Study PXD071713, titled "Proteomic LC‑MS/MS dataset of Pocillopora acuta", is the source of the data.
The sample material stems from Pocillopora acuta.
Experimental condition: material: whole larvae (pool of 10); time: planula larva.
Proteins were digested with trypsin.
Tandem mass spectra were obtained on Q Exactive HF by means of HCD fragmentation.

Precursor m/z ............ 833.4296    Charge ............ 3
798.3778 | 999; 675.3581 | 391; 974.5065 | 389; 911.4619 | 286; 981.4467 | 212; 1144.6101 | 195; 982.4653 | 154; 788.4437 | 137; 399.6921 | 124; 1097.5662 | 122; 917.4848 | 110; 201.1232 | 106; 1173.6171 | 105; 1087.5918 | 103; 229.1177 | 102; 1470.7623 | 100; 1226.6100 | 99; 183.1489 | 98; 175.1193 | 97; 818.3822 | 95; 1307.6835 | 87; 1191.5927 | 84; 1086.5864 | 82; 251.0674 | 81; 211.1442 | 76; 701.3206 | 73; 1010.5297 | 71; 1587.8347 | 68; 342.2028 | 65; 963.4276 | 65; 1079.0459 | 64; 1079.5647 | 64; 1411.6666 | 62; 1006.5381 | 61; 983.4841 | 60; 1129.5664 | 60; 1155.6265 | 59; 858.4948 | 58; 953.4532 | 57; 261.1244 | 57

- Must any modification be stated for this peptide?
  No, nothing to report.

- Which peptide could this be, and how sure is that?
  IDLFVNRLDSVESVIPYEYAR (0.90)

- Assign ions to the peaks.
  175.12: y1, 183.15: internal IP-CO, 201.12: a2, 211.14: internal IP, 229.12: b2, 261.12: y4-NH3²⁺, 342.20: b3, 399.69: y6²⁺, 701.32: y5, 798.38: y6, 858.49: b7, 911.46: y7, 1010.53: y8, 1079.05: y18²⁺, 1079.56: y9-H2O, 1086.59: b9, 1087.59: b9 M+1, 1097.57: y9, 1155.63: b10-H2O, 1173.62: b10, 1226.61: y10, 1307.68: y11-H2O, 1470.76: b13-H2O, 1587.83: b14

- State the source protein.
  Transmembrane 9 superfamily member (PMEA_00022757, A0AAU9XGF8, Pocillopora meandrina), residues 49 to 69.